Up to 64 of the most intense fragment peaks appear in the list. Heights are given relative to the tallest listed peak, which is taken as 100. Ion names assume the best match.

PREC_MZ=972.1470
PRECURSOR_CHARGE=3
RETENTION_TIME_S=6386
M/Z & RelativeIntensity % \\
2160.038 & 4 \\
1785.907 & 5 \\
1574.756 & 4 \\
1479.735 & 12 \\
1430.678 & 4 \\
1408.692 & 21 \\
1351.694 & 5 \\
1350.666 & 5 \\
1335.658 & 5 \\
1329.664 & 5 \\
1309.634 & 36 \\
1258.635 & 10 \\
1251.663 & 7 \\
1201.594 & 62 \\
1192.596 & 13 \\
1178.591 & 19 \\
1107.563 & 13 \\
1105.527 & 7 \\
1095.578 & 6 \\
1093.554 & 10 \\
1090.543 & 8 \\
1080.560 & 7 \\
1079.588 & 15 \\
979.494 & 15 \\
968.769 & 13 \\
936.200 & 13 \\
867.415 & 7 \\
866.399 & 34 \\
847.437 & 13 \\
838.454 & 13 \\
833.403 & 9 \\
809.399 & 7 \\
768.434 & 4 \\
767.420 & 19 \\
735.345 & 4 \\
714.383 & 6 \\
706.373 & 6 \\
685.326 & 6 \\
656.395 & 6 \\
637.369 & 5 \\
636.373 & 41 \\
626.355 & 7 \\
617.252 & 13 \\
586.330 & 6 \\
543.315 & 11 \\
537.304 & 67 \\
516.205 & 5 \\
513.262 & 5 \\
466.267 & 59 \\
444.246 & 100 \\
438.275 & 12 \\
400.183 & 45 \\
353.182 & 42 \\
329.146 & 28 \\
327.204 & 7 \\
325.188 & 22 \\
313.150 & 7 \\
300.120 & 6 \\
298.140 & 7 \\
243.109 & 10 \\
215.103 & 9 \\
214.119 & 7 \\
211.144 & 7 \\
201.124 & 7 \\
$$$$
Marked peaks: 243.109 [y_2], 516.205 [y_5], 617.252 [y_6], 1105.527 [y_10], 1201.594 [y_21²⁺], 1350.666 [y_24²⁺], 215.103 [b_2], 329.146 [b_3], 400.183 [b_4], 513.262 [b_5]
Candidate: DVNALPETLSDALRQWFELVTASDHS
Estimated confidence: 0.90
Mods: none; Chemical formula: C128H196N34O44; Calculated mass: 2913.4145 Da; Cleavages seen: 8 of 25; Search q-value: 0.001; Protein: Midasin (Mdn1, A2ANY6); Species: Mus musculus

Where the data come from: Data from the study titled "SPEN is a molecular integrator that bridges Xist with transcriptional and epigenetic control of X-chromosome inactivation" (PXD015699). The biological material was derived from Mus musculus. Conditions of this sample: material: nuclear extract; extract: GFP-trap immunoprecipitate. Enzyme: trypsin. MS instrument: Q Exactive HF-X | fragmentation: HCD.